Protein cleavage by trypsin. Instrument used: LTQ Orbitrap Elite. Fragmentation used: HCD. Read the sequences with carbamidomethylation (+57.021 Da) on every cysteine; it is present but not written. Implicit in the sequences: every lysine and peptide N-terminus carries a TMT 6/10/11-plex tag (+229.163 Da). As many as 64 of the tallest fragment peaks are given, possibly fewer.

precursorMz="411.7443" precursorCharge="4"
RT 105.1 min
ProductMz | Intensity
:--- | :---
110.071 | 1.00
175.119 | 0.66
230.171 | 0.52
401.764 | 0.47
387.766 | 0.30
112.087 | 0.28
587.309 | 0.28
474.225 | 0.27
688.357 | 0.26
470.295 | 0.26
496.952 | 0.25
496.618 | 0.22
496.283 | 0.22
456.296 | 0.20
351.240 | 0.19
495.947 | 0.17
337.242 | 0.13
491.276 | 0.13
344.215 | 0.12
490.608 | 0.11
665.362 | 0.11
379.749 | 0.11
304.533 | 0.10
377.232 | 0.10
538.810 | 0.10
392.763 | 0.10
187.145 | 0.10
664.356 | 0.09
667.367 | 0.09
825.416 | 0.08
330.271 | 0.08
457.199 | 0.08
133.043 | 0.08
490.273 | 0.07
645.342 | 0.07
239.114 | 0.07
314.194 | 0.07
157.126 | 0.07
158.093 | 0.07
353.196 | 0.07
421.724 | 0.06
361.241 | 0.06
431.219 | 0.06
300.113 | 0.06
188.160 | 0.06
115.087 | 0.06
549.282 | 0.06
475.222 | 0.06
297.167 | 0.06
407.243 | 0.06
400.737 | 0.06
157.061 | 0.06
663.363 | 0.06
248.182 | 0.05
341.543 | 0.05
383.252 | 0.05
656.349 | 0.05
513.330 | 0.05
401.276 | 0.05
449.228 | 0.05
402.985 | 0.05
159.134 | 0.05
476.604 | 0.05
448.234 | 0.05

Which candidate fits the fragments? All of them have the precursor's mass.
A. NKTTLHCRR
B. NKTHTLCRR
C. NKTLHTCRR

The answer is B.

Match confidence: confident, 99%
Marked peaks: 110.071 imm. H, 112.087 imm. R-NH3, 133.043 imm. C(cam), 158.093 y1-NH3, 175.119 y1, 230.171 intact tag, 239.114 internal TH, 314.194 y2-NH3, 344.215 b1, 351.240 b2++, 353.196 y5++, 392.763 b3-H2O++, 401.764 b3++, 407.243 precursor-H2O++++, 421.724 y6++, 470.295 b4++, 474.225 y3-NH3, 587.309 y4-NH3, 688.357 y5-NH3, 825.416 y6-NH3